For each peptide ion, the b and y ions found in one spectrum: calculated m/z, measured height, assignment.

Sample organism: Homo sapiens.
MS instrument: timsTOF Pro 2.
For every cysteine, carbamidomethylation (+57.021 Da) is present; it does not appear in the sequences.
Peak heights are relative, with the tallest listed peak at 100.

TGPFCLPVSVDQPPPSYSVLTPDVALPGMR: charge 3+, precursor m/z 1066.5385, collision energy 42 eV
460.234	66.0 "y4"
676.312	100.0 "b6"
955.503	50.0 "y9"
1169.635	59.0 "y11"
1301.620	78.0 "b12"
1355.735	85.0 "y13"

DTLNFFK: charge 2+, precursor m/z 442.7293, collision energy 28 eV
294.181	38.4 "y2"
330.166	18.2 "b3"
441.250	23.8 "y3"
444.209	2.5 "b4"
555.293	27.2 "y4"
668.377	100.0 "y5"
769.424	27.2 "y6"

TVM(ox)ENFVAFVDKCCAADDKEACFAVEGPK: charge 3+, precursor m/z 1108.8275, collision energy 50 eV
529.298	66.7 "y5"
908.418	40.0 "b8"
978.471	81.7 "y9"
1045.437	56.7 "b18(2+)"
1055.487	44.2 "b9"
1085.964	64.2 "y19(2+)"
1107.514	17.5 "y10"
1109.484	100.0 "b19(2+)"
1135.498	60.8 "y20(2+)"

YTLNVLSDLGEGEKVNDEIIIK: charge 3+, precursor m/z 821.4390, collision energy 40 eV
260.197	27.8 "y2"
265.118	73.5 "b2"
373.281	50.6 "y3"
378.202	41.2 "b3"
486.365	17.1 "y4"
492.245	38.4 "b4"
591.314	85.7 "b5"
600.845	53.5 "y10(2+)"
615.408	24.5 "y5"
629.356	33.9 "y11(2+)"
693.877	53.5 "y12(2+)"
704.398	25.3 "b6"
722.388	33.5 "y13(2+)"
730.435	29.0 "y6"
778.930	44.1 "y14(2+)"
791.430	23.3 "b7"
836.444	24.5 "y15(2+)"
844.477	40.8 "y7"
879.960	77.1 "y16(2+)"
906.457	14.3 "b8"
924.455	24.1 "b17(2+)"
936.502	100.0 "y17(2+)"
943.546	19.6 "y8"
986.036	73.5 "y18(2+)"
1019.541	19.2 "b9"
1043.057	32.6 "y19(2+)"
1045.518	13.1 "b19(2+)"
1071.641	16.3 "y9"
1099.599	53.5 "y20(2+)"
1102.060	36.7 "b20(2+)"
1150.123	8.2 "y21(2+)"
1158.602	25.7 "b21(2+)"
1200.683	15.1 "y10"
1257.705	44.5 "y11"
1443.769	21.2 "y13"

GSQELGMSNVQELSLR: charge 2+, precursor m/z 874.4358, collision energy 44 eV
273.119	44.7 "b3"
288.203	45.5 "y2"
375.235	43.4 "y3"
402.162	63.9 "b4"
488.319	30.7 "y4"
515.246	78.3 "b5"
572.267	38.5 "b6"
617.362	100.0 "y5"
703.308	69.7 "b7"
745.420	77.4 "y6"
790.340	3.7 "b8"
844.489	24.2 "y7"
904.383	26.2 "b9"
958.532	63.9 "y8"
1003.451	37.3 "b10"
1045.564	88.9 "y9"
1131.510	4.9 "b11"
1176.604	30.3 "y10"
1233.626	78.7 "y11"
1260.552	35.6 "b12"
1346.710	22.5 "y12"
1475.752	30.7 "y13"